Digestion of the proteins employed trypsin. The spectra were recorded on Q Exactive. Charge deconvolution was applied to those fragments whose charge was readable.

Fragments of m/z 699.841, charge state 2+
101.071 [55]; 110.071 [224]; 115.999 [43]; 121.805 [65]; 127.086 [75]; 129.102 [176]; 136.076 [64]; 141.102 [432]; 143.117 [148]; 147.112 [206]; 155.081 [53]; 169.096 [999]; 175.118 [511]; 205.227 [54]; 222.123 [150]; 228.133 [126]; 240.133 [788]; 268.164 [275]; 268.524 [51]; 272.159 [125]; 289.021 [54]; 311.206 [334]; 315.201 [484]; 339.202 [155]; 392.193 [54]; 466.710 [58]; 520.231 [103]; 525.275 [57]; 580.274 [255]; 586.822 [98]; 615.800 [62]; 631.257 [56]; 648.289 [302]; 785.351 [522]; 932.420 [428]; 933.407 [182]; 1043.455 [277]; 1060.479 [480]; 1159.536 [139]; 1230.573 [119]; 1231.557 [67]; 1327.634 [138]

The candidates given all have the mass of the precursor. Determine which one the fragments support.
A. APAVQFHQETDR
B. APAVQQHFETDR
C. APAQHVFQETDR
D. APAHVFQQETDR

Option A.

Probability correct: 0.99
Fragment assignments: 101.071 Imm-Q; 110.071 Imm-H; 141.102 a2; 169.096 b2; 175.118 y1; 222.123 b3-H2O; 228.133 internal VQ; 240.133 b3; 268.164 internal PAV; 311.206 a4; 339.202 b4; 466.710 y7 2+; 520.231 y4; 580.274 y9 2+; 615.800 y10 2+; 631.257 y5-NH3; 648.289 y5; 785.351 y6; 932.420 y7; 1043.455 y8-NH3; 1060.479 y8; 1159.536 y9; 1230.573 y10; 1327.634 y11